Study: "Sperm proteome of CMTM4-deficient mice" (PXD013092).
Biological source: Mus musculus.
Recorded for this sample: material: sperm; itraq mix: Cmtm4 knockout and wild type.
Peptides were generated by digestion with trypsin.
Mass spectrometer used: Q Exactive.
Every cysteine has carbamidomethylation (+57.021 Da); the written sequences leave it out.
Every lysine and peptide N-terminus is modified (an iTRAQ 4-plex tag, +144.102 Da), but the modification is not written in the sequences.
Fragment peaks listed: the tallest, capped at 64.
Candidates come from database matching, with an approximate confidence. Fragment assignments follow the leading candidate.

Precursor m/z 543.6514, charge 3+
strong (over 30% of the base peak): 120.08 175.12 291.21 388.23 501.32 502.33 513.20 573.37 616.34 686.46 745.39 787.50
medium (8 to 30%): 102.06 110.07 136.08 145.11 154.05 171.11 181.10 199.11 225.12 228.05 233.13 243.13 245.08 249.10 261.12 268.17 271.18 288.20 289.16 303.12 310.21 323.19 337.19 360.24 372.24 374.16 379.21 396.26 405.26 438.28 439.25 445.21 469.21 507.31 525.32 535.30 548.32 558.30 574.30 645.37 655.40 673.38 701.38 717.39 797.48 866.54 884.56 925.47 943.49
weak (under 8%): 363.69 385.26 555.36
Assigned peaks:
ion	m/z
b5	616.34
y5	573.37
b6	745.39
b3	388.23
y6	686.46
y1	175.12
y7	787.50
b4	501.32
y4	502.33
whole tag	145.11
y8	884.56
a3	360.24
b2	289.16
b8-H2O	925.47
y2-NH3	271.18
Imm-E	102.06
internal-PT	199.11
y2	288.20
y8-H2O	866.54
internal-DE	245.08
a6	717.39
internal-PT-H2O	181.10
b8	943.49
internal-PT-CO	171.11
y9++	507.31
y5-H2O	555.36
Ranked matches:
  SGVLDEPTIATILR - 99%
Precursor mass error: +3.5 ppm
Bonds covered: 11 of 13
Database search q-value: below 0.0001